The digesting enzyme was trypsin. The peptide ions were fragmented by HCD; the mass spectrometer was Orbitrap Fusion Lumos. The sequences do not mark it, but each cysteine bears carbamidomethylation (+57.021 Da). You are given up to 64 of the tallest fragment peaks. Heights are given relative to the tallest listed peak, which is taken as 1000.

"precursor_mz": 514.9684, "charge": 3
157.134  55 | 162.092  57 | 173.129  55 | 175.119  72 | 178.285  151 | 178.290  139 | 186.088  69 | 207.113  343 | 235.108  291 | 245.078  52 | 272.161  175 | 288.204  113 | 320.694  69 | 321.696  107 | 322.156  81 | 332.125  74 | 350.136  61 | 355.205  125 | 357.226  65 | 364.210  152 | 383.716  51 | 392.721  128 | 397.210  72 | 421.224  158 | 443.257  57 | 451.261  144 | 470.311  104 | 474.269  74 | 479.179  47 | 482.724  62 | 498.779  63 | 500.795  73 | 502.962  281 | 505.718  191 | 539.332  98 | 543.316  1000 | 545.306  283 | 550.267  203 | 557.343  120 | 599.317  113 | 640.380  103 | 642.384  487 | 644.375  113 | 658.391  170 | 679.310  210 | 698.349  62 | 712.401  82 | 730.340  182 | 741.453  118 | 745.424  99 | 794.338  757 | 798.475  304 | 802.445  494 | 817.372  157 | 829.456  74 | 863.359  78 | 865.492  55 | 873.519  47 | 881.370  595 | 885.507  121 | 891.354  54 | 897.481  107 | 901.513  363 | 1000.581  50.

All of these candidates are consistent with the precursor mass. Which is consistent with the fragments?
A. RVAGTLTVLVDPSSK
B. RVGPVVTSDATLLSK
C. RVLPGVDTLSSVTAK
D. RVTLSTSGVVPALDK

It's D: RVTLSTSGVVPALDK. Number of matched b and y ions: 2 for A, 0 for B, 0 for C and 18 for D.

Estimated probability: 99%
Explained peaks:
- 543.316: y5
- 272.161: y5(2+)
- 642.384: y6
- 321.696: y6(2+)
- 741.453: y7
- 798.475: y8
- 885.507: y9
- 443.257: y9(2+)
- 357.226: b3
- 470.311: b4
- 557.343: b5
- 658.391: b6
- 745.424: b7
- 802.445: b8
- 901.513: b9
- 451.261: b9(2+)
- 1000.581: b10
- 500.795: b10(2+)
- 539.332: b5-18
- 640.380: b6-18
- 320.694: b6-18(2+)
- 364.210: b7-18(2+)
- 392.721: b8-18(2+)
- 873.519: a9
- 397.210: int. PALD